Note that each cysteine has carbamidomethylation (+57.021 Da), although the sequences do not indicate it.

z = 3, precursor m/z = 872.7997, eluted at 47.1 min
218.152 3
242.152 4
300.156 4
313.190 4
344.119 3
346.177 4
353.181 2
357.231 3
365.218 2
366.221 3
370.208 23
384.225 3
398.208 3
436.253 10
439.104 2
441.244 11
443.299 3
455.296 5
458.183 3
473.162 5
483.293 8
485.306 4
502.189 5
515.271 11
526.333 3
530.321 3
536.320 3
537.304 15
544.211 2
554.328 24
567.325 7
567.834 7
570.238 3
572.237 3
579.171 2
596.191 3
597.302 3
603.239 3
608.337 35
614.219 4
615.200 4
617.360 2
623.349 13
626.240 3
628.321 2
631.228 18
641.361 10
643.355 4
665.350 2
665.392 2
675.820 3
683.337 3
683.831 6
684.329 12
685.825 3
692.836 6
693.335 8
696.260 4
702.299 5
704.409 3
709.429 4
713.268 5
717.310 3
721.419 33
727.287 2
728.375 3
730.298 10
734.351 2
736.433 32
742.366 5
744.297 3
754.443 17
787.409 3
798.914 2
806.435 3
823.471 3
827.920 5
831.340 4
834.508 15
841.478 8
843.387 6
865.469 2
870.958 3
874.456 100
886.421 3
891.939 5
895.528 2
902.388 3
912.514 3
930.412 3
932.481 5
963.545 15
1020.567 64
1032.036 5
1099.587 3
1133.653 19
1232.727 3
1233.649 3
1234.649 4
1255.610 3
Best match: IQQIASISANNDEVIGELIATAFAK (99%)
Modified residues: none
Elemental formula: C115H190N30O39
Share of listed intensity explained: 53%
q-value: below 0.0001
Precursor neutral mass: 2615.377 Da
Order not fixed by the main ion series: I1-Q2, N10-D12, A24-K25
Peak annotations:
mz,ion
1020.567,y(10)
608.337,y(6)
721.419,y(7)
736.433,b(7)-H2O
554.328,b(5)
370.208,b(3)
1133.653,y(11)
754.443,b(7)
537.304,y(5)
834.508,y(8)
963.545,y(9)
623.349,b(6)-H2O
441.244,internal QQIA
641.361,b(6)
436.253,y(4)
841.478,b(8)
483.293,b(4)
567.325,y(11)²⁺
473.162,internal NNDE
455.296,a(4)
1032.036,y(20)²⁺
242.152,b(2)
300.156,internal IGE
526.333,a(5)
787.409,y(15)-NH3²⁺
823.471,b(8)-H2O
218.152,y(2)
912.514,b(9)
1232.727,y(12)
1255.610,b(12)
344.119,internal NND
536.320,b(5)-H2O
365.218,y(3)
353.181,b(3)-NH3

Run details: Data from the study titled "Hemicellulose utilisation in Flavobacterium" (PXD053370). Sample source (organism): Flavobacterium sp. F52. Experimental condition: strain: DSM2064 (UW101); material: whole cells; medium: minimal A medium with glucose. Proteolytic enzyme: trypsin. Acquisition instrument: Orbitrap Fusion.